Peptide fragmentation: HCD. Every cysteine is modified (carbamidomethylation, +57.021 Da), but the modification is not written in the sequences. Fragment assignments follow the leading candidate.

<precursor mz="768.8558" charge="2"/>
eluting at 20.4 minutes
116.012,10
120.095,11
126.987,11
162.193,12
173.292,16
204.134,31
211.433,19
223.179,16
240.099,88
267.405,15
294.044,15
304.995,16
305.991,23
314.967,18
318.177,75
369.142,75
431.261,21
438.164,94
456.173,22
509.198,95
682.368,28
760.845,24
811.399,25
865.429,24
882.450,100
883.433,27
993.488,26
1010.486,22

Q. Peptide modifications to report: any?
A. Yes. Modification entry: cyclisation to pyroglutamate on the N-terminus.

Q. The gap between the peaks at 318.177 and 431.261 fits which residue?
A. With a residue mass of 113.084, leucine or isoleucine (L/I) matches the gap of 113.084.

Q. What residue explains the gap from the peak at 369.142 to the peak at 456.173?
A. Gap: 87.031 | Match: serine (S) | Residue mass: 87.032

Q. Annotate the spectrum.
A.
  882.45 y8
  509.20 b5-H2O
  438.16 b4-H2O
  240.10 b2
  369.14 b3
  318.18 y3
  204.13 y2
  682.37 y6
  993.49 y9-NH3
  811.40 y7
  865.43 y8-NH3
  1010.49 y9
  456.17 b4
  431.26 y4

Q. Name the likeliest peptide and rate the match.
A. [Gln->pyro-Glu]-QQESAQAENHLNGK
Confidence in the match: confident

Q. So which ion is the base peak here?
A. m/z 882.450 is y8: the last 8 residues (AENHLNGK), charge 1+.

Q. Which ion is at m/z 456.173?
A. Ion b4 is the peak at m/z 456.173: the first 4 residues (QQES), charge 1+.